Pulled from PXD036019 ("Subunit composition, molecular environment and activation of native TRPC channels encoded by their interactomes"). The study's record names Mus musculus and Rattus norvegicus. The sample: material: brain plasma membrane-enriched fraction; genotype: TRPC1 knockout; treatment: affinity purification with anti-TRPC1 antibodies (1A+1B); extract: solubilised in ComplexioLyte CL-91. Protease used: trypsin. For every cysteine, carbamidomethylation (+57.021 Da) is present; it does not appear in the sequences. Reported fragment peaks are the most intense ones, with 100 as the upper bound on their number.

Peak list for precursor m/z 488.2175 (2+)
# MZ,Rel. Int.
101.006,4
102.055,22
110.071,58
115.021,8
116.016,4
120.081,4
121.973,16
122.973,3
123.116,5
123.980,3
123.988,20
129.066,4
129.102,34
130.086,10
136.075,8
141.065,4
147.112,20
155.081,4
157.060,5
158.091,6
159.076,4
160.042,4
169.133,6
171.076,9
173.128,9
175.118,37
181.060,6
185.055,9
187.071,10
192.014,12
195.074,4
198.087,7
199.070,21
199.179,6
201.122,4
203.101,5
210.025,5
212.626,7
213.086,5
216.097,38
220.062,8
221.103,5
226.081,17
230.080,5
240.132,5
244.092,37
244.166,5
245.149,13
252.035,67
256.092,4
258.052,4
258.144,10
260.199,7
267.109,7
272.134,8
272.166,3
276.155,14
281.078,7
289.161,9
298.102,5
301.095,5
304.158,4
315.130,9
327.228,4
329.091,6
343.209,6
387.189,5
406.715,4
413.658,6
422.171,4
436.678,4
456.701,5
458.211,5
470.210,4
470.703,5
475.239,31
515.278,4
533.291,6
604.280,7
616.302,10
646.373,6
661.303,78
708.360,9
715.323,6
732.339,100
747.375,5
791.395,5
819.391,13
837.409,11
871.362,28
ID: NEAGEWNR, 99%
Modified residues: none
Precursor error: -0.2 ppm
Matched intensity: 38%
Bonds covered: 6 of 7
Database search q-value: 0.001
From protein: Voltage-dependent L-type calcium channel subunit beta-2 (Cacnb2, Q8CC27)
Protein positions: 642-649
Protein's organism: Mus musculus
Order taken from the database: N1-E2
Explained peaks: 175.118 (y1); 289.161 (y2); 475.239 (y3); 604.280 (y4); 661.303 (y5); 732.339 (y6); 244.092 (b2); 315.130 (b3); 158.091 (y1-NH3); 272.134 (y2-NH3); 458.211 (y3-NH3); 226.081 (b2-H2O); 298.102 (b3-NH3); 216.097 (a2); 102.055 (immonium E)